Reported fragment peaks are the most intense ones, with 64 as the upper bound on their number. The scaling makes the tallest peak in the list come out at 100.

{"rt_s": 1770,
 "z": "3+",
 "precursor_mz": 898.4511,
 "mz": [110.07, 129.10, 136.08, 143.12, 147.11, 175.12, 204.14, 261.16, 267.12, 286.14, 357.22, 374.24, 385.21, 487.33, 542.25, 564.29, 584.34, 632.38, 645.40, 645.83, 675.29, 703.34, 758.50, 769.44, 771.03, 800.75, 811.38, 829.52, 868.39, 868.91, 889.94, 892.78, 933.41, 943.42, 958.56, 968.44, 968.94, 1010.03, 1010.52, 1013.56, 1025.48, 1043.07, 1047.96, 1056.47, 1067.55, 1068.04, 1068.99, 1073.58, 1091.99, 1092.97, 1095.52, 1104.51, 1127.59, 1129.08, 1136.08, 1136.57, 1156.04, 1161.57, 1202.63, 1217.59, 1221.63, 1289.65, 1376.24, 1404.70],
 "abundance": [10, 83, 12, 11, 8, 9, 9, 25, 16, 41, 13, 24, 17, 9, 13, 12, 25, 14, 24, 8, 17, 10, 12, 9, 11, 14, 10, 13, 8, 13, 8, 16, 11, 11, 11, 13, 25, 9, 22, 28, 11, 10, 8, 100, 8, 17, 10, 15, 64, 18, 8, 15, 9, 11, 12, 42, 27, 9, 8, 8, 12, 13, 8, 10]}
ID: MYKHDGPAKVYNSEDEAISAILGGK
Certainty: confident
Modified residues: none
Elemental formula: C118H185N31O39S
Theoretical neutral mass: 2692.3167 Da
Precursor error: +5.5 ppm
Matched intensity: 42%
Bonds covered: 17 of 24
From protein: Dihydroxy-acid dehydratase (ilvD, Q6M0F3)
Residues: 394-418
Species: Methanococcus maripaludis
Neutral mass: 2692.331 Da
Residues the ladder does not order: M1-K3, G6-V10, S19-A20
Labelled peaks: 110.07 = imm(H), 129.10 = y1-H2O, 136.08 = imm(Y), 147.11 = y1, 204.14 = y2, 261.16 = y3, 267.12 = a2, 357.22 = y4-NH3, 374.24 = y4, 487.33 = y5, 542.25 = b4-H2O, 564.29 = b10^2, 645.40 = y7, 645.83 = b11^2, 675.29 = b5, 829.52 = y9, 868.39 = b15^2, 892.78 = precursor-NH3^3, 958.56 = y10, 968.44 = b17^2, 968.94 = b17^2 isotope, 1010.03 = y20^2, 1067.55 = y21^2, 1073.58 = y11, 1095.52 = b20-NH3^2, 1127.59 = b10, 1136.08 = y22^2, 1202.63 = y12, 1289.65 = y13, 1404.70 = b12

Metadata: Species listed for the study: Nitratidesulfovibrio vulgaris str. Hildenborough and Methanococcus maripaludis S2. Recorded for this sample: treatment: monoculture; material: whole cells; medium: CCMA medium, anaerobic, 37 °C; time: stationary phase. Enzyme: trypsin. The fragmentation method was HCD, and the measurements were made on Orbitrap Exploris 480.